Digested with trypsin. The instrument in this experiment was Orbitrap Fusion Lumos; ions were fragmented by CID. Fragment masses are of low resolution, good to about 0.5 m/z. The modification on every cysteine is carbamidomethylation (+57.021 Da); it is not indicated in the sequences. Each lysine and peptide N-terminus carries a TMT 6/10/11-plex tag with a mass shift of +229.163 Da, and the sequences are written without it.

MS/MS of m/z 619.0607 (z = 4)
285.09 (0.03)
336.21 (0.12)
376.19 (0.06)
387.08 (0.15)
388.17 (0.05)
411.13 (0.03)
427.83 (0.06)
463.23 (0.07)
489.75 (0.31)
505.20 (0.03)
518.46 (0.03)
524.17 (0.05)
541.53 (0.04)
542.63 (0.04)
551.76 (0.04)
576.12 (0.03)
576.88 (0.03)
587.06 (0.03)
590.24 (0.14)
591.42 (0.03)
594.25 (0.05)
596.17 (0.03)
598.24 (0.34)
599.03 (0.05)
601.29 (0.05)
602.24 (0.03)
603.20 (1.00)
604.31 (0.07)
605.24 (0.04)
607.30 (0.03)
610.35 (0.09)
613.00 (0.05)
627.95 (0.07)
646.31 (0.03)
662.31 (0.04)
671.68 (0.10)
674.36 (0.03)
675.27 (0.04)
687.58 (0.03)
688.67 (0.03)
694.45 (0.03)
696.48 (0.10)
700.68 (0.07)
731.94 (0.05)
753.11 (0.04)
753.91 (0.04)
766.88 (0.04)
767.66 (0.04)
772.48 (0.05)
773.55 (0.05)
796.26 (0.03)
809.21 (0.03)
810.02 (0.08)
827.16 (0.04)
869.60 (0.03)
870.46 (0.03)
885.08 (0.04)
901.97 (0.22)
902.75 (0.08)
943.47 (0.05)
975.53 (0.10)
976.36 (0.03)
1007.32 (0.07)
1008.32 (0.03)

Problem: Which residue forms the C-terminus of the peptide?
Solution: R, that is, arginine.

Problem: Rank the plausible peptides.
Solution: LSPFM[+15.9949]ADIRDAPQDFHPDR (0.99)

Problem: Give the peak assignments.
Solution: y5^2 at 336.21; y3 at 387.08; y3 isotope at 388.17; y12^3 at 489.75; y4 at 524.17; y10-H2O^2 at 590.24; b4 at 674.36; b10^2 or b16^3 at 696.48; b14^2 at 901.97; b15^2 at 975.53; b7 at 1007.32; b7 isotope at 1008.32

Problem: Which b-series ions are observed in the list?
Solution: b4, b7, b14 and b15.

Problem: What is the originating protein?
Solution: Filamin-A (FLNA, P21333), residues 656 to 674.